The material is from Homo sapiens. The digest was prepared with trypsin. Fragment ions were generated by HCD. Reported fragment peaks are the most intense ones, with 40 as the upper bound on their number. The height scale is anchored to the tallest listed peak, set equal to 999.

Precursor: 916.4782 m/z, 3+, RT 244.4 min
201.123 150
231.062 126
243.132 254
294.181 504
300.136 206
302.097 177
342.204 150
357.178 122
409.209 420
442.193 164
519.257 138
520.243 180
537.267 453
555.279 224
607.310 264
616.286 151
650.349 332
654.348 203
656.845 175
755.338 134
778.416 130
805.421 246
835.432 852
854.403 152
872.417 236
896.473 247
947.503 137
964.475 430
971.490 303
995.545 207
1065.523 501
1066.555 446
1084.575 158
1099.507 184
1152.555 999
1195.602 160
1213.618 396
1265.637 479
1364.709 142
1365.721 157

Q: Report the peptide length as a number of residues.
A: Residue count: 25.

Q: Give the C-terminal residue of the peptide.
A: Residue: lysine (K).

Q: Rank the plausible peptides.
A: VSMPTENIVLEVAVLSTEGQIQDFK (confidence 99%)

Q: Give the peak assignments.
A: {"1152.555": "y10", "835.432": "y7", "294.181": "y2", "1065.523": "y9", "1265.637": "y11", "537.267": "y4", "1066.555": "b10-H2O", "964.475": "y8", "409.209": "y3", "1213.618": "b11", "650.349": "y5", "971.490": "b9", "243.132": "int. LE", "872.417": "b8", "555.279": "int. PTENI", "300.136": "b3-H2O", "654.348": "int. PTENIV", "520.243": "y4-NH3", "442.193": "int. PTEN", "1195.602": "b11-H2O", "1084.575": "b10", "1365.721": "b13-H2O", "854.403": "b8-H2O", "342.204": "int. VLE", "201.123": "int. LS", "1364.709": "y12", "519.257": "y4-H2O", "778.416": "y6", "357.178": "int. ENI"}

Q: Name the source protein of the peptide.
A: Adhesion G protein-coupled receptor L2 (ADGRL2, O95490), residues 661 to 685.

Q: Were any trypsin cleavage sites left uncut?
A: No, none.